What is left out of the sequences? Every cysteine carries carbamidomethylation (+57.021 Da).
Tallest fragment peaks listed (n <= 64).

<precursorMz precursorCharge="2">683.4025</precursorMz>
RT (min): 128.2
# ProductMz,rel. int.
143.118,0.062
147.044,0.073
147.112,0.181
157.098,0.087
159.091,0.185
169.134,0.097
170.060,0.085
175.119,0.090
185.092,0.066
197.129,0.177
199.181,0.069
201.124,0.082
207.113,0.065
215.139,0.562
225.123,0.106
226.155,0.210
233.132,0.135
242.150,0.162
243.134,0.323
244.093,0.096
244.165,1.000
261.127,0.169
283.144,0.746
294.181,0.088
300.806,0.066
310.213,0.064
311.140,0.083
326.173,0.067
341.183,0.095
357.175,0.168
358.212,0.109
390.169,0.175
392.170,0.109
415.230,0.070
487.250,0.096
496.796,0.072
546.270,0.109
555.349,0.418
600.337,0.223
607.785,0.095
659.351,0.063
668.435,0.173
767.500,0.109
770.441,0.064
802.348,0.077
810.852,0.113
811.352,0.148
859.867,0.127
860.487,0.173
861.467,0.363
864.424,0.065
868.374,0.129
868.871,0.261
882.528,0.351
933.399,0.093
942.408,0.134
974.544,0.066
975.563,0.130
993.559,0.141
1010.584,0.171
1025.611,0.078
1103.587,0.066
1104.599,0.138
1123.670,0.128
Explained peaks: 147.112 (y1) | 244.165 (y2) | 555.349 (y5) | 668.435 (y6) | 767.500 (y7) | 882.528 (y8) | 1010.584 (y9) | 1123.670 (y10) | 243.134 (b2) | 226.155 (y2-H2O) | 993.559 (y9-NH3) | 496.796 (y9-H2O++) | 225.123 (b2-H2O) | 215.139 (a2) | 310.213 (internal VLP) | 357.175 (internal LQD)
Candidates, best first:
1. EILQDVLPTLPK	99%
PTMs: none; Elemental formula: C63H108N14O19; Monoisotopic mass: 1364.7915 Da; Explained intensity: 41%; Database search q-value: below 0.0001; Protein: SEC14-like lipid binding 4 (Sec14l4, D3ZUU8); Position in protein: 21-32; Observed mass: 1364.790 Da; Order taken from the database: E1-I2, P8-L10

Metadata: The specimen is from Rattus norvegicus. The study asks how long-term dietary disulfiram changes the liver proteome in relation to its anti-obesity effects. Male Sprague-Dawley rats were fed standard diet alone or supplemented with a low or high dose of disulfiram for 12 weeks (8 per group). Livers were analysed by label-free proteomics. The sample: strain: Sprague-Dawley; material: liver; treatment: disulfiram; dose: 100 mg/kg body weight; medium: standard diet; time: 12 weeks. The protein sample was treated with trypsin for digestion. Data were collected with HCD fragmentation on Q Exactive.